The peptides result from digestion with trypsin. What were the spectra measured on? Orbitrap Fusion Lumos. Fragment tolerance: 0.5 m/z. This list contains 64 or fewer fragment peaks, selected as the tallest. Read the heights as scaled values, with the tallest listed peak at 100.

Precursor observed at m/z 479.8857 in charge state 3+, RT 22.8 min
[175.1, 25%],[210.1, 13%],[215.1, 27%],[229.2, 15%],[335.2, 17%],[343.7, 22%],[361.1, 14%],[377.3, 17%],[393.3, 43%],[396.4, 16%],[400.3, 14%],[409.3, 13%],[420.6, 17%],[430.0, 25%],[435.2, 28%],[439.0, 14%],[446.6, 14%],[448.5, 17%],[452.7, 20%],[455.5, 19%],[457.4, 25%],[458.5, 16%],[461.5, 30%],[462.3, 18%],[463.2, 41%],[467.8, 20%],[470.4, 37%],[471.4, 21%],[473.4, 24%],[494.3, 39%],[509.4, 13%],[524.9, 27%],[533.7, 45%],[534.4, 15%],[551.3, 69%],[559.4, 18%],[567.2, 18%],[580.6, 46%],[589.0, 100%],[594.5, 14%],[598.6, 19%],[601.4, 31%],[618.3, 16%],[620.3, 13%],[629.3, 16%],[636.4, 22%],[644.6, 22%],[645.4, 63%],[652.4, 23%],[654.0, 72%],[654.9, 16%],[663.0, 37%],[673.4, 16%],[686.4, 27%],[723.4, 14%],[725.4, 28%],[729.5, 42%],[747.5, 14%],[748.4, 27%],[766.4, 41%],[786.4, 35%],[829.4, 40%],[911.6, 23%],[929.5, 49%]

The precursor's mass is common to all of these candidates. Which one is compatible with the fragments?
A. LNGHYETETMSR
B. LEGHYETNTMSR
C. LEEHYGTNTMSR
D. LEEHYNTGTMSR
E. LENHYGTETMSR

Choose D, LEEHYNTGTMSR.

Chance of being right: 99%
Marked peaks: 175.1 = y1; 393.3 = y3; 494.3 = y4; 551.3 = y5; 652.4 = y6; 766.4 = y7; 929.5 = y8; 533.7 = y9++; 598.6 = y10++; 663.0 = y11++; 509.4 = b4; 786.4 = b6; 589.0 = b10++; 215.1 = a2